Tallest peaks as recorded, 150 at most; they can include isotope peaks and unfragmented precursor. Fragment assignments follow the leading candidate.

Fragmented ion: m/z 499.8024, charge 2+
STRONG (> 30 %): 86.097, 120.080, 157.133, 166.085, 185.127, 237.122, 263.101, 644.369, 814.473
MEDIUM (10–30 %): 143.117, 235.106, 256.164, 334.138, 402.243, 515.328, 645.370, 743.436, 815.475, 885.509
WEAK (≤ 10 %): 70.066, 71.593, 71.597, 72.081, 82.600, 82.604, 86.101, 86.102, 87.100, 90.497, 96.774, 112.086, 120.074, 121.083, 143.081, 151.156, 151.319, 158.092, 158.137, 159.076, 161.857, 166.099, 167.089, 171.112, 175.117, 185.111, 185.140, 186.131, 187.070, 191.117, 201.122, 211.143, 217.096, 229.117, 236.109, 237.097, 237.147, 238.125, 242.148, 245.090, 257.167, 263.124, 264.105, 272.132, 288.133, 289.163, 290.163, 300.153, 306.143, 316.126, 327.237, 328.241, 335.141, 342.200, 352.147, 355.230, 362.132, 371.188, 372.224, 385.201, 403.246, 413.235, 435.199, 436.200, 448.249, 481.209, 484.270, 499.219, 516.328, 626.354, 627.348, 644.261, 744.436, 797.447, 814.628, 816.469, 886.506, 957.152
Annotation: immonium V at 72.081, immonium L/I at 86.097, immonium L/I M+1 at 87.100, immonium R-NH3 at 112.086, int AA at 143.081, int AV-CO at 143.117, a2 at 157.133, y1-NH3 at 158.092, a2 M+1 at 158.137, int AV at 171.112, y1 at 175.117, b2 at 185.127, b2 M+1 at 186.131, int VE-CO at 201.122, int VE at 229.117, int AAV at 242.148, b3 at 256.164, b3 M+1 at 257.167, y2-NH3 at 272.132, y2 at 289.163, y2 M+1 at 290.163, int AVE at 300.153, a4 at 327.237, a4 M+1 at 328.241, int VEL at 342.200, b4 at 355.230, int AAVE at 371.188, y6++ at 372.224, y3 at 402.243, y3 M+1 at 403.246, int AVEL at 413.235, b5 at 484.270, y4 at 515.328, y4 M+1 at 516.328, y5-H2O at 626.354, y5-NH3 at 627.348, y5 at 644.369, y5 M+1 at 645.370, y6 at 743.436, y6 M+1 at 744.436, y7-NH3 at 797.447, y7 at 814.473, y7 M+1 at 815.475, y8 at 885.509, y8 M+1 at 886.506
Candidates, best first:
1) LAAVELINR | very high, 99%
Precursor error: -1.8 ppm
Bonds covered: 8 of 8
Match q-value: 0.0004
Neutral mass: 997.590 Da
Residues the ladder does not order: none

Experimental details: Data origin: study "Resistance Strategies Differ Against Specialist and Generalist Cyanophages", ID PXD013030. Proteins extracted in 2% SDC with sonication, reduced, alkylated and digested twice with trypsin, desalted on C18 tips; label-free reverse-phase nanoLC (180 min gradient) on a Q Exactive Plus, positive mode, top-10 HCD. Protease for the digest: trypsin. The fragmentation method was HCD.